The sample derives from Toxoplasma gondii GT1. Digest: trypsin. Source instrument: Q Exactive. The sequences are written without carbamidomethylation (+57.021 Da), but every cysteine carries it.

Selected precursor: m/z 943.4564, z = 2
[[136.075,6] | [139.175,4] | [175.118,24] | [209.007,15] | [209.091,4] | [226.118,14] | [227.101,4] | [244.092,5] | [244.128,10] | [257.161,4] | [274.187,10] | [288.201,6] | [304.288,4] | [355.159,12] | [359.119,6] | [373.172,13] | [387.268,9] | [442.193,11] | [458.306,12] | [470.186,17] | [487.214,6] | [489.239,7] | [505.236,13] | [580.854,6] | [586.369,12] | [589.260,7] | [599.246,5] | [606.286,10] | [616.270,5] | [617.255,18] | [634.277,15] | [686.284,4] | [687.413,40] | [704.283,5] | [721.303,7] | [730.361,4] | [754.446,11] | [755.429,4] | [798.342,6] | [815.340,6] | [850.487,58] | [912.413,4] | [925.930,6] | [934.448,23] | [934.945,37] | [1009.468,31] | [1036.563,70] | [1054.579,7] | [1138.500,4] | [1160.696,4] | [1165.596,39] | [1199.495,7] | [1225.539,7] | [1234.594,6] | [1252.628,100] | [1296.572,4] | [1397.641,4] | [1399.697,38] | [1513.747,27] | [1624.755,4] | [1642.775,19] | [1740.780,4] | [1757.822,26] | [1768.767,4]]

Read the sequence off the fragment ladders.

The precursor is at m/z 943.4564, its charge is 2+, and its neutral mass is 1884.898 Da.

y series from the C-terminal end, starting value H2O + H+ (19.018):
y1 175.118: +156.100 = R
y2 274.187: +99.069 = V
y3 387.268: +113.081 = L/I
y4 458.306: +71.038 = A
y5 586.369: +128.063 = Q
y6 687.413: +101.044 = T
y7 850.487: +163.074 = Y
y8 1036.563: +186.076 = W
y9 1165.596: +129.033 = E
y10 1252.628: +87.032 = S
y11 1399.697: +147.069 = F
y12 1513.747: +114.050 = N
y13 1642.775: +129.028 = E
y14 1757.822: +115.047 = D
From the end of the y ladder to the whole peptide (MH+): 128.08 = K

Stepping through the b ions from the N-terminus, beginning from a proton (1.007):
b2 244.128: +243.121 = a mass that would fit D + K, or G + W, or R + S
b3 373.172: +129.044 = E
b4 487.214: +114.042 = N
b5 634.277: +147.063 = F
b6 721.303: +87.026 = S
b(n) 1199.495: +478.192 = residues left unassigned

Peptide: KDENFSEWYTQAIVR | calculated mass: 1884.901 Da. These steps cannot tell L from I.

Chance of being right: 99%
Matched peaks: 175.12: y1 +R; 274.19: y2 +V; 387.27: y3 +I; 458.31: y4 +A; 586.37: y5 +Q; 687.41: y6 +T; 850.49: y7 +Y; 1036.56: y8 +W; 1165.60: y9 +E; 1252.63: y10 +S; 1399.70: y11 +F; 1513.75: y12 +N; 1642.78: y13 +E; 1757.82: y14 +D; 244.13: b2 +KD; 373.17: b3 +E; 487.21: b4 +N; 634.28: b5 +F; 721.30: b6 +S; 1199.50: b9 +EWY; 257.16: y2-NH3; 1624.76: y13-H2O; 1740.78: y14-NH3; 226.12: b2-H2O; 227.10: b2-NH3; 355.16: b3-H2O; 470.19: b4-NH3; 616.27: b5-H2O; 617.26: b5-NH3; 704.28: b6-NH3; 798.34: b13-NH3 2+; 606.29: a5; 934.45: p-H2O 2+; 934.95: p-NH3 2+; 244.09: internal EN; 359.12: internal DEN; 136.08: immonium Y